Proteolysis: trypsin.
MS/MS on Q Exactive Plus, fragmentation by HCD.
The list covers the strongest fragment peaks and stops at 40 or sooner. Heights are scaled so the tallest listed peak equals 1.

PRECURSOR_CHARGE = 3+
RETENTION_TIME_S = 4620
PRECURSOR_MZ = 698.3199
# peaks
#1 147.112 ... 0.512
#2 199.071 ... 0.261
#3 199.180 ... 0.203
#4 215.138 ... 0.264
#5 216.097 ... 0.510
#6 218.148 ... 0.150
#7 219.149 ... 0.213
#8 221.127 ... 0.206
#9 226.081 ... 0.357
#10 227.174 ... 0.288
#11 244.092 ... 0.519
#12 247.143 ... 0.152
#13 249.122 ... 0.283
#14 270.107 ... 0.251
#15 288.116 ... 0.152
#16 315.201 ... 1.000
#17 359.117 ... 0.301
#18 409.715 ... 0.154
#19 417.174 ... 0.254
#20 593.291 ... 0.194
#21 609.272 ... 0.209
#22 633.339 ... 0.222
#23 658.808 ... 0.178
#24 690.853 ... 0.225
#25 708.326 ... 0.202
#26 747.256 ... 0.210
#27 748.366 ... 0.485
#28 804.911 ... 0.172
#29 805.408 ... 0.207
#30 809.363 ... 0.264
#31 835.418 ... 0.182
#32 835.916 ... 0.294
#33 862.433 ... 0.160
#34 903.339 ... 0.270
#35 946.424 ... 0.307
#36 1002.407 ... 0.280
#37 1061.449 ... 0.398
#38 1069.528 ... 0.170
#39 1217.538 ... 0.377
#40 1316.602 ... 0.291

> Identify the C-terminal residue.
The residue is lysine (K).

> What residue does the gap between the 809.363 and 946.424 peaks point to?
Taking the difference yields 137.061, in agreement with histidine (H), residue mass 137.059.

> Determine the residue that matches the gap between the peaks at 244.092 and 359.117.
With a residue mass of 115.027, aspartate (D) matches the gap of 115.025.

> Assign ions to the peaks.
147.112 y1 +K, 218.148 y2 +A, 315.201 y3 +P, 593.291 y5 +YD, 809.363 y7 +TD, 946.424 y8 +H, 1061.449 y9 +N[Deamidated], 1217.538 y11 +GV, 609.272 y11^2, 1316.602 y12 +V, 658.808 y12^2, 244.092 b2 +NE, 359.117 b3 +D, 226.081 b2-H2O, 216.097 a2, 219.149 int(FV-CO), 221.127 int(TF-CO), 247.143 int(FV), 249.122 int(TF), 270.107 int(DAT-H2O), 288.116 int(DAT)

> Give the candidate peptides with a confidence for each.
NEDATFVVGVN[Deamidated]HTDYDPAK - almost certain

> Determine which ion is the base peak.
The m/z 315.201 peak is y3, meaning the last 3 residues (PAK), charge 1+.

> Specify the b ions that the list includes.
b2 and b3.

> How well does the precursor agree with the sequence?
Calculation gives m/z 698.3201, hence an error of -0.3 ppm.